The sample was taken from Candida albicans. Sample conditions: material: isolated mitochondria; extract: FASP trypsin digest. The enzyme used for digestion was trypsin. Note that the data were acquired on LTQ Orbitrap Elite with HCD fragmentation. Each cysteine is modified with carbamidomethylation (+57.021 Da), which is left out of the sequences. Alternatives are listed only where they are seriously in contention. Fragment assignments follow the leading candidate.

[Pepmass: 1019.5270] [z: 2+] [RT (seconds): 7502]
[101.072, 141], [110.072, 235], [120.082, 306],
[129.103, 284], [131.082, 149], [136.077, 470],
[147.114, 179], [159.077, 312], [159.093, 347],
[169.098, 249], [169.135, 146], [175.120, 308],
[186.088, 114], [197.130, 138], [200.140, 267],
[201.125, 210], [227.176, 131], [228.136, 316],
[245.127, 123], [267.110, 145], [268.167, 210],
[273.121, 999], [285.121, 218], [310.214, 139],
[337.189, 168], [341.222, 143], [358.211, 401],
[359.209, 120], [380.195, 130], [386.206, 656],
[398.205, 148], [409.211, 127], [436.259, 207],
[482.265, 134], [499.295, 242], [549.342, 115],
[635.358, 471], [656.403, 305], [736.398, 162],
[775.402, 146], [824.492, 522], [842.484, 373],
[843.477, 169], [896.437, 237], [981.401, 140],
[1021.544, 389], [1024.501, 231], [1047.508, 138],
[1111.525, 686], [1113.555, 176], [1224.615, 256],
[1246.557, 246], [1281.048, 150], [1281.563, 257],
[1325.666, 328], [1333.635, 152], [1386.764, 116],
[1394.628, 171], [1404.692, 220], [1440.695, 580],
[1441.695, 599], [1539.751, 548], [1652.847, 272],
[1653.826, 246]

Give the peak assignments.
101.072 is imm Q | 131.082 is a2 | 136.077 is imm Y | 159.077 is b2 | 175.120 is y1 | 186.088 is internal AN | 200.140 is internal NI-CO | 201.125 is internal LS | 227.176 is internal IL | 228.136 is internal NI | 245.127 is a3 | 273.121 is b3 | 341.222 is internal NIL | 358.211 is a4 | 386.206 is b4 | 482.265 is b5-NH3 | 499.295 is b5 | 635.358 is y5 | 736.398 is y6 | 896.437 is y7 | 1024.501 is y8 | 1111.525 is y9 | 1224.615 is y10 | 1325.666 is y11 | 1440.695 is y12 | 1441.695 is y12 M+1 | 1539.751 is y13 | 1652.847 is y14

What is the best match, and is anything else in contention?
1) SANILVDTLSQCTPSYIR | almost certain

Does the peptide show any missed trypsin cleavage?
Missed cleavages: none.

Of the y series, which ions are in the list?
y1, y5, y6, y7, y8, y9, y10, y11, y12, y13 and y14.

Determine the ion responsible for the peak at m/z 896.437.
Ion: y7. m/z: 896.437. Corresponds to the last 7 residues (CTPSYIR), charge 1+.

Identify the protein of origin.
Myosin-5 (MYO5, Q59MQ0), residues 603 to 620.